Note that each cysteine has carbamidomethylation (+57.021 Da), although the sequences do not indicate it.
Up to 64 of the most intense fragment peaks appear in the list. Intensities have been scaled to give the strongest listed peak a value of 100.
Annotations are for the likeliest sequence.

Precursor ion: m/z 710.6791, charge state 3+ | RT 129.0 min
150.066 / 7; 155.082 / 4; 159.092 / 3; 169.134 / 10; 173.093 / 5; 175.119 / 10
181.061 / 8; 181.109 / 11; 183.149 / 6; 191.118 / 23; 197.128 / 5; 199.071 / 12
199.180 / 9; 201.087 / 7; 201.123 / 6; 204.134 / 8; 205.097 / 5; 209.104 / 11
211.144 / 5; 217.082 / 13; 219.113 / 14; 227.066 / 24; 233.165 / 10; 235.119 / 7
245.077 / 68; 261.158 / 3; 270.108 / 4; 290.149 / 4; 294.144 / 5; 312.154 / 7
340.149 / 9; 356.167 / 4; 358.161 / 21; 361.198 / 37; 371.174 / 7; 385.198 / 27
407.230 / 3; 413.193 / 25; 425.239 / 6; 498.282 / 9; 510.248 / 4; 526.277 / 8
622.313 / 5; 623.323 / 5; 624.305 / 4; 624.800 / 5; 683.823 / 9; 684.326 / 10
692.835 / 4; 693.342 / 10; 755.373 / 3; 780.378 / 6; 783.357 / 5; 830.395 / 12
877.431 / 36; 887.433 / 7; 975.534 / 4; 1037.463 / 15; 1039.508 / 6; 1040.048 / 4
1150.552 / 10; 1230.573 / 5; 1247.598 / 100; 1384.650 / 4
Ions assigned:
- 1247.60: y10
- 245.08: b2
- 361.20: y2
- 877.43: y7
- 413.19: int(GFAH)
- 227.07: b2-H2O
- 191.12: int(FA-CO)
- 358.16: b3
- 1037.46: y8
- 219.11: int(FA)
- 217.08: a2
- 830.40: y14 2+
- 181.11: int(AH-CO)
- 209.10: int(AH)
- 693.34: y5
- 175.12: y1
- 1150.55: y9
- 684.33: y11-H2O 2+ M+1
- 340.15: b3-H2O
- 683.82: y11-H2O 2+
- 371.17: int(PLC)
- 235.12: int(HP)
- 780.38: y6
- 183.15: int(PL-CO)
- 1230.57: y10-NH3
- 211.14: int(PL)
- 622.31: y4
- 205.10: int(GF)
- 1384.65: y11
- 692.84: y11 2+
- 624.31: y10 2+
- 159.09: W immonium
Assignment: EDLIGFAHPLCPSAFNWR
Match probability: 99%
Mods: only the fixed ones
Calculated mass: 2129.0153 Da
Mass error: +0.1 ppm
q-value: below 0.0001
Species: Cupriavidus metallidurans

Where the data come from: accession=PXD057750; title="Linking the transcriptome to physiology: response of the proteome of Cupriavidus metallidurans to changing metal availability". The sample under study is from Cupriavidus metallidurans CH34. Experimental condition: medium: Tris-buffered mineral salt medium with sodium gluconate. The protease used was trypsin. The fragmentation method was HCD, and the measurements were made on Orbitrap Exploris 480.